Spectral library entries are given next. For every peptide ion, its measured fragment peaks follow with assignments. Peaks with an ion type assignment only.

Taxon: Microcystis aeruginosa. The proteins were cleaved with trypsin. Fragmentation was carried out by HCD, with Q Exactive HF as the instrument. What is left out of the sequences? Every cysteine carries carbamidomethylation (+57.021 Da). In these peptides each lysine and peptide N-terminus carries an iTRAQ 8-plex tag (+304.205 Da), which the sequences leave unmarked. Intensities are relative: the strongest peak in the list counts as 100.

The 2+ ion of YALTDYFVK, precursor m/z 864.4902
136.076 / 58 <Y immonium>
305.209 / 42 <intact tag>
440.277 / 28 <a1>
451.315 / 100 <y1>
468.272 / 89 <b1>
539.309 / 61 <b2>
550.383 / 23 <y2>
652.395 / 27 <b3>
868.467 / 46 <b5>
1031.534 / 24 <b6>
1178.598 / 15 <b7>
How sure: 99%

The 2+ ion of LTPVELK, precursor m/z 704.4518
305.209 / 48 <intact tag>
326.171 / 15 <int. PVE>
390.299 / 21 <a1>
418.294 / 100 <b1>
451.315 / 68 <y1>
501.331 / 26 <b2-18>
519.342 / 31 <b2>
564.399 / 19 <y2>
889.565 / 27 <y5>
How sure: 90%

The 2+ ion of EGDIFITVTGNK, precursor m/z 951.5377
305.207 / 43 <intact tag>
434.250 / 37 <b1>
451.313 / 38 <y1>
491.272 / 18 <b2>
606.297 / 100 <b3>
622.376 / 18 <y3>
719.381 / 34 <b4>
723.423 / 25 <y4>
822.489 / 15 <y5>
866.449 / 45 <b5>
923.541 / 20 <y6>
979.534 / 20 <b6>
1036.607 / 10 <y7>
1062.569 / 16 <b7-18>
1080.589 / 9 <b7>
1183.697 / 10 <y8>
How sure: 99%

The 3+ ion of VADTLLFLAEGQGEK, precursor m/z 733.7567
102.056 / 14 <E immonium>
201.087 / 17 <int. AE>
261.160 / 14 <int. LF>
305.209 / 26 <intact tag>
404.277 / 38 <b1>
451.315 / 100 <y1>
580.357 / 17 <y2>
590.340 / 22 <b3>
637.385 / 49 <y3>
673.379 / 14 <b4-18>
691.390 / 33 <b4>
786.462 / 12 <b5-18>
804.475 / 68 <b5>
822.454 / 28 <y5>
917.555 / 82 <b6>
1064.624 / 34 <b7>
How sure: 90%

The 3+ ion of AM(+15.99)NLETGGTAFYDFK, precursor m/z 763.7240
136.076 / 60 <Y immonium>
305.208 / 42 <intact tag>
376.247 / 44 <b1>
451.315 / 100 <y1>
523.284 / 19 <b2>
598.383 / 49 <y2>
637.324 / 35 <b3>
713.411 / 32 <y3>
750.410 / 26 <b4>
876.475 / 24 <y4>
879.451 / 38 <b5>
How sure: 99%